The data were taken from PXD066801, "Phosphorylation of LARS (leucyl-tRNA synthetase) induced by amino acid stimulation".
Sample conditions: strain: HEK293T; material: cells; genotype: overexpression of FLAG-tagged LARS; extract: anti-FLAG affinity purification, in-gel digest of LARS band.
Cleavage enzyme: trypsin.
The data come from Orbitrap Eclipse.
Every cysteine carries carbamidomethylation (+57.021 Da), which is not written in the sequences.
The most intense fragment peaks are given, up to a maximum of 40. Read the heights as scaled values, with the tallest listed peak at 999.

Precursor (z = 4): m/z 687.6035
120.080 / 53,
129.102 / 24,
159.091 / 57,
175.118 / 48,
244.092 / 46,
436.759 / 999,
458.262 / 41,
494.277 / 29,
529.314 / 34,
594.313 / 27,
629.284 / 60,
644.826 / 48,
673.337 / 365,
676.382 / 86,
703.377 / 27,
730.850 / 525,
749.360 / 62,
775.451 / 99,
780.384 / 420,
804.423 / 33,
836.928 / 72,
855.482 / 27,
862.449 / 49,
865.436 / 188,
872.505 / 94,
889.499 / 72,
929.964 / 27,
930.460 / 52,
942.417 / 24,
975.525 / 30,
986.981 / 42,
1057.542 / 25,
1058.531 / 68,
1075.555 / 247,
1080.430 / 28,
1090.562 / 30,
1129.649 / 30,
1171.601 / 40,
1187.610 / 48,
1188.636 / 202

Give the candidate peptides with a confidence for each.
KLTWFVNEGLVDGWDDPRFPTVR, near certain

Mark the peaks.
* 175.118 = y1
* 872.505 = y7
* 436.759 = y7++
* 494.277 = y8++
* 644.826 = y10++
* 673.337 = y11++
* 730.850 = y12++
* 780.384 = y13++
* 836.928 = y14++
* 865.436 = y15++
* 929.964 = y16++
* 529.314 = b4
* 676.382 = b5
* 775.451 = b6
* 889.499 = b7
* 1075.555 = b9
* 1188.636 = b10
* 986.981 = b17++
* 855.482 = y7-NH3
* 1057.542 = b9-H2O
* 1058.531 = b9-NH3
* 244.092 = internal NE
* 120.080 = imm. F
* 159.091 = imm. W
* 930.460 = y16++ M+1
Apparently also in the isolation window: WPDLLTEMVNR, charge 2, m/z 687.35; its peaks: y6 749.360, y7 862.449, y8 975.525, y9 1090.562, y10 1187.610